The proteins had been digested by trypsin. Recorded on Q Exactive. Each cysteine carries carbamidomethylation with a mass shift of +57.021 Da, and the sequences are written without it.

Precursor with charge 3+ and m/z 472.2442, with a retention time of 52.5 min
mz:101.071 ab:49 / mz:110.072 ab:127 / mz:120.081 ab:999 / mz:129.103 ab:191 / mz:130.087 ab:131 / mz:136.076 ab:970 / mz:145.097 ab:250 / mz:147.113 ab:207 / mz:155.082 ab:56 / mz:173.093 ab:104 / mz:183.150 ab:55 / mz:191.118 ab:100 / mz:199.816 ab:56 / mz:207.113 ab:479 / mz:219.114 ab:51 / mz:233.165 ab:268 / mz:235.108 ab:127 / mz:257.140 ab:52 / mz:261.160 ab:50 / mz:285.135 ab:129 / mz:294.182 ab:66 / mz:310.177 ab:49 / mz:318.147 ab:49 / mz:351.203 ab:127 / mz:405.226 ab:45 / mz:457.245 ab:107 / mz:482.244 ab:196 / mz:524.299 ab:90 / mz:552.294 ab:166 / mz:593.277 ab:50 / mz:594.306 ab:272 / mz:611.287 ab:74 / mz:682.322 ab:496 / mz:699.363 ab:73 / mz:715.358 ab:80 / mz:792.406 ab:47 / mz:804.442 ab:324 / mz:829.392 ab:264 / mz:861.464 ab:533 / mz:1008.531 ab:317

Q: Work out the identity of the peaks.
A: 147.113: y1 | 310.177: y2 | 457.245: y3 | 594.306: y4 | 804.442: y6 | 861.464: y7 | 1008.531: y8 | 235.108: b2 | 611.287: b6 | 129.103: y1-H2O | 130.087: y1-NH3 | 318.147: b3-H2O | 593.277: b6-H2O | 207.113: a2 | 145.097: int. TA-CO | 155.082: int. GP | 173.093: int. TA | 191.118: int. AF-CO | 219.114: int. AF | 257.140: int. HF-CO | 285.135: int. HF | 405.226: int. GPIH | 110.072: imm(H) | 120.081: imm(F) | 136.076: imm(Y)

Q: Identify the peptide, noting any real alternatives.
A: AYTAFGPIHFYK, very strong, 99%

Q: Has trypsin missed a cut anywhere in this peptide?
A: No, none.

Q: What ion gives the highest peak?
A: m/z 120.081, ion imm(F), the immonium ion of phenylalanine.

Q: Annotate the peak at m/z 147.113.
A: Identity of m/z 147.113: y1 - the last residue (K), charge 1+.